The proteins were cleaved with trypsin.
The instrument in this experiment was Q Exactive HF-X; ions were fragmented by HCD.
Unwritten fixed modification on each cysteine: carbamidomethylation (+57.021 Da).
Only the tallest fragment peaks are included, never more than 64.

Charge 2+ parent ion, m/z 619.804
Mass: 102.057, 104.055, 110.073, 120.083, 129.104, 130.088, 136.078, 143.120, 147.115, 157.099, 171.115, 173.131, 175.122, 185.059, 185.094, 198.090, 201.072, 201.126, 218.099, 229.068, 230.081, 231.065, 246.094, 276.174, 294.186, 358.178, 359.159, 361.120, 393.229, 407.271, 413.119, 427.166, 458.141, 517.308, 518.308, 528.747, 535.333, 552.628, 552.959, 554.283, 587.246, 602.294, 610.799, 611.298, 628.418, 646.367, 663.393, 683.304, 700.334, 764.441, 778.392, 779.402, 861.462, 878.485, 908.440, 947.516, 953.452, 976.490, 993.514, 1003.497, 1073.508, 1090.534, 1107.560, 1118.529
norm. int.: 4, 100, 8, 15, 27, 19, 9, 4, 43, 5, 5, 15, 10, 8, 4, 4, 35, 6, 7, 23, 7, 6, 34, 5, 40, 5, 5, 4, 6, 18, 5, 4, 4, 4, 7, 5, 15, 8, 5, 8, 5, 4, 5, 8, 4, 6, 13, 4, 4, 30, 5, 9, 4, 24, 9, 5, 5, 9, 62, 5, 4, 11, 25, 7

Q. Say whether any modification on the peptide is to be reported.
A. Yes. To report: deamidation on N3.

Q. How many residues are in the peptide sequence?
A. The peptide is 10 residues long.

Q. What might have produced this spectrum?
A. MNN[Deamidated]NTQQLFK
Estimated confidence: 99%
Other candidates: none close

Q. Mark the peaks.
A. M immonium at 104.055 | F immonium at 120.083 | y1-H2O at 129.104 | y1-NH3 at 130.088 | y1 at 147.115 | a2 at 218.099 | b2-NH3 at 229.068 | int(NN[Deamidated]) at 230.081 | b2 at 246.094 | y2-H2O at 276.174 | y2 at 294.186 | int(TQQ) at 358.178 | b3 at 361.120 | y3 at 407.271 | b4-NH3 at 458.141 | y4-NH3 at 518.308 | y4 at 535.333 | y9++ at 554.283 | parent-H2O++ at 610.799 | y5-NH3 at 646.367 | y5 at 663.393 | y6 at 764.441 | y7-NH3 at 861.462 | y7 at 878.485 | y8-NH3 at 976.490 | y8 at 993.514 | y9-NH3 at 1090.534 | y9 at 1107.560

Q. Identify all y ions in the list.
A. y1, y2, y3, y4, y5, y6, y7, y8 and y9.

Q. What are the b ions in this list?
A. b2 and b3.